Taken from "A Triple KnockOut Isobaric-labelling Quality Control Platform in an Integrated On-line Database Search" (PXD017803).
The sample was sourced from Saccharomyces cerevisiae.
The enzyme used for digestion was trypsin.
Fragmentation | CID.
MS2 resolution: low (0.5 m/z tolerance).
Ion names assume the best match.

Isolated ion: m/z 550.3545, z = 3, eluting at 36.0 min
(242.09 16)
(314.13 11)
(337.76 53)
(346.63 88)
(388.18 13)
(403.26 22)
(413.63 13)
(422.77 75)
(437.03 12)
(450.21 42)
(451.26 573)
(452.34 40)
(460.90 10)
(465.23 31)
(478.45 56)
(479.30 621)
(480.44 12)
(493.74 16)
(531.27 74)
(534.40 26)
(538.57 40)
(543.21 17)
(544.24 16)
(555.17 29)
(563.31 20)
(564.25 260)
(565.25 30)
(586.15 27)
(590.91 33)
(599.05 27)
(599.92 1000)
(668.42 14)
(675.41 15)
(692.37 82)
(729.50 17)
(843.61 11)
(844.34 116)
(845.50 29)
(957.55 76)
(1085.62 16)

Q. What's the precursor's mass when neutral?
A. With 1.00728 as the proton mass, (m/z − 1.00728) × 3 = 1648.042 Da.

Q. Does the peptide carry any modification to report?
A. Yep: an iTRAQ 8-plex tag on the N-terminus and an iTRAQ 8-plex tag on K9.

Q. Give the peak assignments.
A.
m/z 451.26: y(1) +K[iTRAQ8plex]
m/z 564.25: y(2) +L
m/z 692.37: y(3) +Q
m/z 346.63: y(3)²⁺
m/z 403.26: y(4)²⁺ +I
m/z 531.27: b(2) +[iTRAQ8plex]-IL
m/z 844.34: b(5) +PTD
m/z 422.77: b(5)²⁺
m/z 957.55: b(6) +I
m/z 479.30: b(6)²⁺
m/z 1085.62: b(7) +Q
m/z 599.92: b(8)²⁺ +L
m/z 534.40: b(7)-H2O²⁺
m/z 590.91: b(8)-H2O²⁺
m/z 452.34: y(1)+i
m/z 565.25: y(2)+i
m/z 845.50: b(5)+i

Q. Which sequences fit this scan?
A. [iTRAQ8plex]-ILPTDIQLK[iTRAQ8plex] (99%)

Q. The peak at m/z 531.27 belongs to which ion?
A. m/z 531.27 is identified as b(2), representing the first 2 residues (IL), charge 1+.

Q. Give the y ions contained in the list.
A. y1, y2, y3 and y4.

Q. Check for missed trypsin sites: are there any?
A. Missed sites: 0.